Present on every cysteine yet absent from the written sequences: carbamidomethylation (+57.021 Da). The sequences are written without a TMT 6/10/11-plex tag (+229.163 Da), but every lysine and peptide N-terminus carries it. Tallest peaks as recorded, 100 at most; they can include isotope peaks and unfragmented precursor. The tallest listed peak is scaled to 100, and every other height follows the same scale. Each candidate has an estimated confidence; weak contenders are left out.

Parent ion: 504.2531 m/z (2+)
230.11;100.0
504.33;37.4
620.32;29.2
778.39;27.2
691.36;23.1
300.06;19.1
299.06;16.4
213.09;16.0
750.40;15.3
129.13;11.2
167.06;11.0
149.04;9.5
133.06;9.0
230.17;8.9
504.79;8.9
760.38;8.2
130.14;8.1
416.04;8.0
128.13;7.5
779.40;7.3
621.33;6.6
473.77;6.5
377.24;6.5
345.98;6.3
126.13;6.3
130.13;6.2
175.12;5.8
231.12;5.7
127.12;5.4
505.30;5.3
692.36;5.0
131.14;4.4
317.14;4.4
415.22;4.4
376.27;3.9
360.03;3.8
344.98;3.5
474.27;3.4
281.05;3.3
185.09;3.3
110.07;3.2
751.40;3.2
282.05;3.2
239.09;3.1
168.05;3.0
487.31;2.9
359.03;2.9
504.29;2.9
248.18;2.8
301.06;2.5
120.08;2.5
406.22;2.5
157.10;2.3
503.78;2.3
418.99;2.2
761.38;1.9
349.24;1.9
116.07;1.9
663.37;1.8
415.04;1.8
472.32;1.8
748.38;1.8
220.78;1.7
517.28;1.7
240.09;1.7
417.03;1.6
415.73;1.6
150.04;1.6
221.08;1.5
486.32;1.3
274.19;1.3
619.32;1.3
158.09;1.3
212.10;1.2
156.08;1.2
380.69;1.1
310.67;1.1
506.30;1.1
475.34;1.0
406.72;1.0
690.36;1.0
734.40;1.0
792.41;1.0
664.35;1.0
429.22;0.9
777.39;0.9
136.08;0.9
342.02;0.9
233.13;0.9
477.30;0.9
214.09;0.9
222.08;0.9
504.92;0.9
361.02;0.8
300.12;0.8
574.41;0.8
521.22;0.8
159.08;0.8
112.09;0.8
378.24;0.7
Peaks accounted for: 133.06 is y1 +N, 230.11 is y2 +P, 317.14 is y3 +S, 377.24 is b1 +F, 620.32 is b3 +QD, 691.36 is b4 +A, 778.39 is b5 +S, 212.10 is y2-H2O, 213.09 is y2-NH3, 300.12 is y3-NH3, 760.38 is b5-H2O, 349.24 is a1, 477.30 is a2, 663.37 is a4, 750.40 is a5, 157.10 is internal SP-CO, 159.08 is internal AS, 185.09 is internal SP, 120.08 is F immonium, 230.17 is intact tag, 126.13 is tag reporter, 127.12 is tag reporter, 128.13 is tag reporter, 129.13 is tag reporter, 130.13 is tag reporter, 130.14 is tag reporter, 131.14 is tag reporter, 214.09 is y2-NH3 isotope, 231.12 is y2 isotope, 378.24 is b1 isotope, 621.33 is b3 isotope, 692.36 is b4 isotope, 751.40 is a5 isotope, 761.38 is b5-H2O isotope, 779.40 is b5 isotope
Top hit: FQDASPN, probability 98%
PTMs: only the fixed ones | Molecular formula: C41[13C]4H67N10[15N]O15 | Matched intensity: 60% | Specificity: one end was not made by the enzyme

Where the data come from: Sample source (organism): Oceanidesulfovibrio marinus. Sample conditions: run type: fraction series; strain: CS1; material: cells. Peptides were produced with trypsin as the protease. For these measurements the instrument was Q Exactive Plus and fragmentation was done by HCD.